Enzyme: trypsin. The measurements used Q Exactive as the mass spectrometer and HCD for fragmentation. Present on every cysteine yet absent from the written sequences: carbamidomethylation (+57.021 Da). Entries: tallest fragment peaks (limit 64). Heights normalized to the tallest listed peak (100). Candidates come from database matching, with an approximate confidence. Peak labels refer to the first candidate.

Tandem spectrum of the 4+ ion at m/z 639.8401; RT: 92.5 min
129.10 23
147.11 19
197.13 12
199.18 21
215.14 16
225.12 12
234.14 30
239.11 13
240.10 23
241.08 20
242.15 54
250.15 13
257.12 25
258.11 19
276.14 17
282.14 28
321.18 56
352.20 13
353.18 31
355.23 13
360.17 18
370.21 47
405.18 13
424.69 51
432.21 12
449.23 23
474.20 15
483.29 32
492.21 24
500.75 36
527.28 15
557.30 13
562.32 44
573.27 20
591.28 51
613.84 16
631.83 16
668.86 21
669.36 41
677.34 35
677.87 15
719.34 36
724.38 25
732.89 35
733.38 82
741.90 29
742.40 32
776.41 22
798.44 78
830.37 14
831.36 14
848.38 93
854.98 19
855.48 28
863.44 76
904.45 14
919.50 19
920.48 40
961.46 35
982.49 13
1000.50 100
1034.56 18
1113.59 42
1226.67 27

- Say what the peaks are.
  147.11,y1
234.14,y2
321.18,y3
449.23,y4
225.12,y4^2
562.32,y5
677.34,y6
776.41,y7
863.44,y8
1000.50,y9
500.75,y9^2
1113.59,y10
557.30,y10^2
1226.67,y11
613.84,y11^2
677.87,y12^2
741.90,y13^2
798.44,y14^2
854.98,y15^2
919.50,y16^2
276.14,b2
405.18,b3
492.21,b4
591.28,b5
719.34,b6
360.17,b6^2
848.38,b7
424.69,b7^2
961.46,b8
129.10,y1-H2O
432.21,y4-NH3
982.49,y9-H2O
668.86,y12-H2O^2
669.36,y12-NH3^2
732.89,y13-H2O^2
733.38,y13-NH3^2
474.20,b4-H2O
527.28,b5-CH4SO
573.27,b5-H2O
830.37,b7-H2O
831.36,b7-NH3
240.10,int(QE-H2O)
242.15,int(IQ)
257.12,int(QQ)
258.11,int(QE)
355.23,int(IIQ)
370.21,int(IQQ)
483.29,int(IIQQ)
742.40,y13^2 isotope
855.48,y15^2 isotope

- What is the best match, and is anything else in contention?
    M[Oxidation]KESVQEIIQQLIHSVDLQSSK [99%]

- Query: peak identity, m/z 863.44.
  m/z 863.44, ion y8, the last 8 residues (SVDLQSSK), charge 1+.

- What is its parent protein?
  Phosphatidyl-N-methylethanolamine N-methyltransferase (OPI3, P05375), residues 1 to 22.

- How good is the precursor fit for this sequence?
  m/z (calc) = 639.8389; error = +1.9 ppm.

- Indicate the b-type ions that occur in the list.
  b2, b3, b4, b5, b6, b7 and b8.